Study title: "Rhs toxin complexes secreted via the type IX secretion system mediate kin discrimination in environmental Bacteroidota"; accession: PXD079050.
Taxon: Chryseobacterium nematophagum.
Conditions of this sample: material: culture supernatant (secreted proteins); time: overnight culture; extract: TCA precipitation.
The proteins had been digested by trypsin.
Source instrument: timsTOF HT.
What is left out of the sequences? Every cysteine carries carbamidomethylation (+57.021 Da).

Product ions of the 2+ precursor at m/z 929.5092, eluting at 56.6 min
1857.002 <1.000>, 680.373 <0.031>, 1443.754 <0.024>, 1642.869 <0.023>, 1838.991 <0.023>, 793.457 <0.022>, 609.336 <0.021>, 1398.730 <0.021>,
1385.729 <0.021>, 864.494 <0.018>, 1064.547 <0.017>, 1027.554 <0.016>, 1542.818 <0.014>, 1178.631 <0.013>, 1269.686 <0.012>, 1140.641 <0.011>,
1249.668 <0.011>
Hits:
* ITTVGHAIAYIEEVVN(+0.98)K 95%
Modified residues: deamidation on N16
Calculated mass: 1856.9884 Da
Precursor mass error: +8.3 ppm
Matched intensity: 17%
Backbone bonds with an ion: 10 of 16
Taxon: Chryseobacterium nematophagum
Precursor neutral mass: 1857.004 Da
Stretches of unproven order: I1-T3, G5-H6, V14-K17
Ions assigned: 1178.631 = y10, 1249.668 = y11 +A, 1443.754 = y13 +GH, 1542.818 = y14 +V, 609.336 = b6, 680.373 = b7 +A, 793.457 = b8 +I, 864.494 = b9 +A, 1027.554 = b10 +Y, 1140.641 = b11 +I, 1269.686 = b12 +E, 1398.730 = b13 +E